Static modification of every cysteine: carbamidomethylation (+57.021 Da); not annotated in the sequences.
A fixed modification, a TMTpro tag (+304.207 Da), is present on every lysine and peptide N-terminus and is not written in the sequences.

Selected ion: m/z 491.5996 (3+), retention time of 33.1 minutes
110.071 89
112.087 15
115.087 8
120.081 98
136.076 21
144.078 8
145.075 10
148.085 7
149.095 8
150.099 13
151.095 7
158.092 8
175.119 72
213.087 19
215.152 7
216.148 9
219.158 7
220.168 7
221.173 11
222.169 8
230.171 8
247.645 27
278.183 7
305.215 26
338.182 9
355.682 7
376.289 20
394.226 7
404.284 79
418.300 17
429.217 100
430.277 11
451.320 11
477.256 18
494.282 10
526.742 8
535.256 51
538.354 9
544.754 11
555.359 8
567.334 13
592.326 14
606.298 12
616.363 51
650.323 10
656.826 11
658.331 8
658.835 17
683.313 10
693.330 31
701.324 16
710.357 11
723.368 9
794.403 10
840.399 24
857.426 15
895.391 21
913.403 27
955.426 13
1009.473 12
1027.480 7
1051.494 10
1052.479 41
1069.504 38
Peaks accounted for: 175.119 y1 | 494.282 y3 | 247.645 y3(2+) | 710.357 y5 | 355.682 y5(2+) | 857.426 y6 | 429.217 y6(2+) | 1069.504 y8 | 535.256 y8(2+) | 404.284 b1 | 616.363 b3 | 158.092 y1-NH3 | 477.256 y3-NH3 | 606.298 y4-NH3 | 693.330 y5-NH3 | 840.399 y6-NH3 | 955.426 y7-NH3 | 1051.494 y8-H2O | 1052.479 y8-NH3 | 526.742 y8-NH3(2+) | 376.289 a1 | 213.087 PD internal | 112.087 imm R-NH3 | 120.081 imm F | 136.076 imm Y | 305.215 cleaved tag
Matches:
  VPDFSEYRR (prob. 99%)
Modified residues: only the fixed ones | Calculated mass: 1471.7744 Da | Precursor mass error: +1.7 ppm | Intensity explained: 63% | Backbone bonds with an ion: 5 of 8 | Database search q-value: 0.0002 | Observed mass: 1471.777 Da

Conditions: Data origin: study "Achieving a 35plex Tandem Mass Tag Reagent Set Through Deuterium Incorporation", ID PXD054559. The sample was obtained from Homo sapiens. Conditions of this sample: material: cells. Cleaved with trypsin. Fragmentation technique: HCD.